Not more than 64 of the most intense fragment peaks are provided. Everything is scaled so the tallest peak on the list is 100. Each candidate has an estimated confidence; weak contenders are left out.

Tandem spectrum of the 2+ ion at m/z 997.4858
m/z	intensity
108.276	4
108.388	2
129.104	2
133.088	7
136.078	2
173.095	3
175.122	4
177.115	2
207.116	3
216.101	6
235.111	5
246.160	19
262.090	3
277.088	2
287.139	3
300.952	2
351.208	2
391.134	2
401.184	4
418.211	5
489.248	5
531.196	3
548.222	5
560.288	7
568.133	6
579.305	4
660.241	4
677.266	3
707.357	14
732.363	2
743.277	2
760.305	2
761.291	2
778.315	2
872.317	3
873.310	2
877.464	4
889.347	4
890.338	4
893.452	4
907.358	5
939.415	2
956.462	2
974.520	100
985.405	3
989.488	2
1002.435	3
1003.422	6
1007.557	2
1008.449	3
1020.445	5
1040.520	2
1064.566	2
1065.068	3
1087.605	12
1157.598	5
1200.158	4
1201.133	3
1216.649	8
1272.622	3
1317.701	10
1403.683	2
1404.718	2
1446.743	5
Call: TNANM[+15.9949]ETEIPGIFAAGDAR
Probability correct: 99%
Modified residues: oxidation on M5 | Chemical formula: C83H132N24O31S | Calculated monoisotopic mass: 1992.9211 Da | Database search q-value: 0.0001 | From protein: Thioredoxin reductase (trxB, A0A1D2LGG2) | Protein positions: 263-281 | Measured neutral mass: 1992.957 Da
Annotation: {"y1": 175.122, "b2": 216.101, "y2": 246.160, "internal NM[+15.9949]": 262.090, "internal M[+15.9949]E": 277.088, "b3": 287.139, "internal NM[+15.9949]E": 391.134, "b4": 401.184, "y4": 418.211, "y5": 489.248, "b5-NH3": 531.196, "b5": 548.222, "y6": 560.288, "b6-NH3": 660.241, "b6": 677.266, "y7": 707.357, "b7-H2O": 760.305, "b7-NH3": 761.291, "b7": 778.315, "y9": 877.464, "b8-H2O": 889.347, "b8-NH3": 890.338, "b8": 907.358, "y10": 974.520, "b9-H2O": 1002.435, "b9-NH3": 1003.422, "b9": 1020.445, "y11": 1087.605, "y12": 1216.649, "y13": 1317.701, "y14": 1446.743}

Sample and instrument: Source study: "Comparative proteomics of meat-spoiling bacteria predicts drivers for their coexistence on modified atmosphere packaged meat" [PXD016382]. The sample: material: bacterial cells; medium: meat simulation medium; time: exponential growth phase. The sample was digested using trypsin. MS instrument: Q Exactive HF-X | fragmentation: HCD.